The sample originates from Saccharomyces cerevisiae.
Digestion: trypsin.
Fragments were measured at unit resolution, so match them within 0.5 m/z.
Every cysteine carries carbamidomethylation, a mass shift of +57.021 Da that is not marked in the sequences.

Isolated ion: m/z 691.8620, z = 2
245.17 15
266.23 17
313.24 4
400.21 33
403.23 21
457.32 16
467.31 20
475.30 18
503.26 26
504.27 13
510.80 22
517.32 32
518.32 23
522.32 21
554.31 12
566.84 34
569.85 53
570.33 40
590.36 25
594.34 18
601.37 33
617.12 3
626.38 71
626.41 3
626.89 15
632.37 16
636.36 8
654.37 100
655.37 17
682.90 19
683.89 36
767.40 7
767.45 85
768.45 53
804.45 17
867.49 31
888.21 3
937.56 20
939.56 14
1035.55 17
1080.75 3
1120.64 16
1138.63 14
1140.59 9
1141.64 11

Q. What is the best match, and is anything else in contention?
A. MLSNGILHNEVR
Match confidence: very high, 99%
Alternative assignments: none close

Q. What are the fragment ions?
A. 245.17 -> b2; 403.23 -> y3; 475.30 -> a5; 503.26 -> b5; 517.32 -> y4; 569.85 -> y10(2+); 626.38 -> y11(2+); 636.36 -> y5-18; 654.37 -> y5; 655.37 -> y5 isotope; 682.90 -> parent-18(2+); 767.45 -> y6; 768.45 -> y6 isotope; 937.56 -> y8; 1120.64 -> y10-18; 1138.63 -> y10

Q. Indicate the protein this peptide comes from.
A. Lipid droplet phospholipase 1 (LPL1, Q08448), residues 304 to 315.

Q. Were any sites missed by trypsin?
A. It has none.

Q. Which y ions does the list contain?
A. y3, y4, y5, y6, y8, y10 and y11.